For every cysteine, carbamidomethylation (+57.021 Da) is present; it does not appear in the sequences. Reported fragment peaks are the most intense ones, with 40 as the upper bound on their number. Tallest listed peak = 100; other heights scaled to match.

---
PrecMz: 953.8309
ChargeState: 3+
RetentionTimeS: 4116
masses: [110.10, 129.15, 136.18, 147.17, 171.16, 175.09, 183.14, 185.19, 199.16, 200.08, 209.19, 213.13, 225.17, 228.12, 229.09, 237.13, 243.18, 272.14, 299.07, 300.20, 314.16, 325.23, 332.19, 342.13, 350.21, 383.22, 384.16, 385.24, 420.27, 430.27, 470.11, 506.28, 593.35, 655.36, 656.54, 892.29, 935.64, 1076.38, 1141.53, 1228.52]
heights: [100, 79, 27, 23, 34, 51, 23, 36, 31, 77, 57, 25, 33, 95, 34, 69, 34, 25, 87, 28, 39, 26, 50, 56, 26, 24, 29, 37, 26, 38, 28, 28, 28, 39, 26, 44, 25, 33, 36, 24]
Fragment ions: 110.10 -> Imm-H | 342.13 -> b(3) | 175.09 -> y(1) | 892.29 -> y(8) | 314.16 -> a(3) | 243.18 -> b(2) | 1076.38 -> y(10) | 470.11 -> b(4) | 325.23 -> y(5)^2 or b(3)-NH3 | 420.27 -> y(3) | 272.14 -> y(2)-NH3
Rank 1: KNVKPVHQMLHSVGLDALATANDMNR
Posterior probability: 90%
Molecular formula: C121H203N39O37S2
Mass error: +2.3 ppm
Bond coverage: 7 of 25
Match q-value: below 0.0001
Observed mass: 2858.471 Da
Order not shown by the fragments: K1-N2, P5-D16, A17-L18, A19-D23, M24-N25

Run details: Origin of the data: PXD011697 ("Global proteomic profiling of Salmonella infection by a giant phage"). Organism: Salmonella phage SPN3US. The proteins underwent trypsin digestion. Data acquired on Orbitrap Fusion Lumos. The fragment scans are low resolution (about ±0.5 m/z).